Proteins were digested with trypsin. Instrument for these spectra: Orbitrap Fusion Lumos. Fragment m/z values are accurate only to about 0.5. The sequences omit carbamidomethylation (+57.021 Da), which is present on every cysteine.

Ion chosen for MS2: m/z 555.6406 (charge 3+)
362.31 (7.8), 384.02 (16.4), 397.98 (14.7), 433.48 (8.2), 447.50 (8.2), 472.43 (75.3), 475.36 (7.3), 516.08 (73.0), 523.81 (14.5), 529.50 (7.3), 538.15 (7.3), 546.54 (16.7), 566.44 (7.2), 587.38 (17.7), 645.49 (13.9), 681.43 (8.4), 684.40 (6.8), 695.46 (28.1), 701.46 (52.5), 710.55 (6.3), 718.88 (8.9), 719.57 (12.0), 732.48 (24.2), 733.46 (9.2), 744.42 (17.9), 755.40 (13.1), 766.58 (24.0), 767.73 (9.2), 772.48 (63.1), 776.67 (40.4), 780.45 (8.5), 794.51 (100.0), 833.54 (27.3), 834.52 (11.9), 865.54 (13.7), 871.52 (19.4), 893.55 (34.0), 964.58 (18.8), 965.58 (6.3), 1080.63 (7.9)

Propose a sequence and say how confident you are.
IDGRPVGVVANDPTVR
Match confidence: 99%
Runners-up: none

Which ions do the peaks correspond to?
- b(8)++, 397.98
- b(9)++, 447.50
- y(4), 472.43
- y(5), 587.38
- y(13)-H2O++, 681.43
- y(6)-NH3, 684.40
- b(7), 695.46
- y(6), 701.46
- y(14)++, 718.88
- y(7)-NH3, 755.40
- y(7), 772.48
- y(15)++, 776.67
- b(8), 794.51
- y(8), 871.52
- b(9), 893.55
- b(10), 964.58
- b(10) isotope, 965.58